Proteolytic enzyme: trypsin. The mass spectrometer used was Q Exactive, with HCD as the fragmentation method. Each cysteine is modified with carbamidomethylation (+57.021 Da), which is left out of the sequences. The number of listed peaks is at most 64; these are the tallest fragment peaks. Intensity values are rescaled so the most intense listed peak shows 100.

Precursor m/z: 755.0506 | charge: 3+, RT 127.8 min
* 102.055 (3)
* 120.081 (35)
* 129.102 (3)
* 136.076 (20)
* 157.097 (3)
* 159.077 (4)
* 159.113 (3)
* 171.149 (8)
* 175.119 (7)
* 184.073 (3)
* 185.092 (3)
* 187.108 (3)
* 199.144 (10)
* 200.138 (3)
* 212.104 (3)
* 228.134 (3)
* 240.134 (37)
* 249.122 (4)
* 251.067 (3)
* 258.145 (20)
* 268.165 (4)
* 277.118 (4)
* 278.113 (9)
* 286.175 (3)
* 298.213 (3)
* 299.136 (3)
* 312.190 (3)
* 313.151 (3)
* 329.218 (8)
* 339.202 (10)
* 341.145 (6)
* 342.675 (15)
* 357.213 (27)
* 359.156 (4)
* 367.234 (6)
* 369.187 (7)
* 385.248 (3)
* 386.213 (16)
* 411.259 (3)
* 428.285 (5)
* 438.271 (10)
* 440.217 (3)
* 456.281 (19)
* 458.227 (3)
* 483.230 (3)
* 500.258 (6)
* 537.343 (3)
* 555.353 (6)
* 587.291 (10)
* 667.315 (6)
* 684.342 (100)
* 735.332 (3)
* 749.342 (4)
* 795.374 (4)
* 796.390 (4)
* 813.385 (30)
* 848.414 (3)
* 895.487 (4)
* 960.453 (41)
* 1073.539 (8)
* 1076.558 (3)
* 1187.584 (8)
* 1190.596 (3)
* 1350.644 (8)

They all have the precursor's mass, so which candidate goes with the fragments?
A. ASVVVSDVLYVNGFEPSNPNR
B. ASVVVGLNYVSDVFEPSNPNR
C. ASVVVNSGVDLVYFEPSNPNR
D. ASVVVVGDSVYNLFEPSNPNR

D (ASVVVVGDSVYNLFEPSNPNR). Looking at matched b and y ions, we get 12 for A, 12 for B, 12 for C and 18 for D.

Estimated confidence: 0.99
Peaks accounted for: 684.34: y6+, 960.45: y8+, 240.13: b3-H2O+, 120.08: imm. F, 813.39: y7+, 357.21: b4+, 258.15: b3+, 136.08: imm. Y, 456.28: b5+, 386.21: y3+, 342.68: y6++, 339.20: b4-H2O+, 587.29: y5+, 438.27: b5-H2O+, 199.14: internal VV, 278.11: internal YN, 1073.54: y9+, 329.22: a4+, 171.15: internal VV-CO, 1187.58: y10+, 1350.64: y11+, 369.19: y3-NH3+, 175.12: y1+, 500.26: y4+, 667.32: y6-NH3+, 555.35: b6+, 428.29: a5+, 359.16: internal VGDS, 895.49: b10-H2O+, 249.12: internal FE-CO, 277.12: internal FE, 159.08: b2+, 795.37: y7-H2O+, 268.17: internal SVV-H2O, 286.18: internal SVV, 187.11: internal SV, 102.06: imm. E, 129.10: internal VG-CO, 200.14: internal NL-CO, 185.09: internal PS, 483.23: y4-NH3+, 385.25: internal SVVV, 157.10: internal VG, 298.21: internal VVV, 212.10: internal NP, 537.34: b6-H2O+, 1076.56: b11+, 1190.60: b12+, 228.13: internal NL, 159.11: internal SV-CO, 299.14: internal PSN